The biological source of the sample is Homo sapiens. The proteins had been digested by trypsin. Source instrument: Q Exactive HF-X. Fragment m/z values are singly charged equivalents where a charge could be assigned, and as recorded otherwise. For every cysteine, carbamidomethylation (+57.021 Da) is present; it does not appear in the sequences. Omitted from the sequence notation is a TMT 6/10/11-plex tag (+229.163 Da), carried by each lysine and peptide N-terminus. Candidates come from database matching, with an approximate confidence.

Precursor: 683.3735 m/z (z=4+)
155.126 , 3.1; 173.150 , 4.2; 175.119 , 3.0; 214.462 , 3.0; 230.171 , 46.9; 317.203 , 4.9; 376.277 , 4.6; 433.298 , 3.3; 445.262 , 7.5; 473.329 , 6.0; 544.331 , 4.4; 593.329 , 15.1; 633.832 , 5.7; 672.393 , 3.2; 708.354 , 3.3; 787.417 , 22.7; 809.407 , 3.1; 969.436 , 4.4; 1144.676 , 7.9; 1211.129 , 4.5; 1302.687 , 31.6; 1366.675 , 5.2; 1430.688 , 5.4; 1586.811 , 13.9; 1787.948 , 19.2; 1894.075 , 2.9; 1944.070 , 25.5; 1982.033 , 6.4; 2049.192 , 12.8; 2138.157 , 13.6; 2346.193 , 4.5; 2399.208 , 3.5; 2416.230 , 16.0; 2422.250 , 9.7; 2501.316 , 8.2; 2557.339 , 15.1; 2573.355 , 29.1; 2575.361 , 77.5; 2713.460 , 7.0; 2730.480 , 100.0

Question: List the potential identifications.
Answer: SQVQDKPYKCTDCGK
Estimated confidence: very high

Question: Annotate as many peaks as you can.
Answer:
376.277  y1+
433.298  y2+
593.329  y3+
708.354  y4+
809.407  y5+
969.436  y6+
1586.811  y9+
1944.070  y10+
317.203  b1+
445.262  b2+
544.331  b3+
672.393  b4+
787.417  b5+
1144.676  b6+
2138.157  b12+
2730.480  precursor+
230.171  tag ion

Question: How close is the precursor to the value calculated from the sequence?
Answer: The calculated m/z comes out at 683.3736, for an error of -0.1 ppm.

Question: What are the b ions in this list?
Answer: b1, b2, b3, b4, b5, b6 and b12.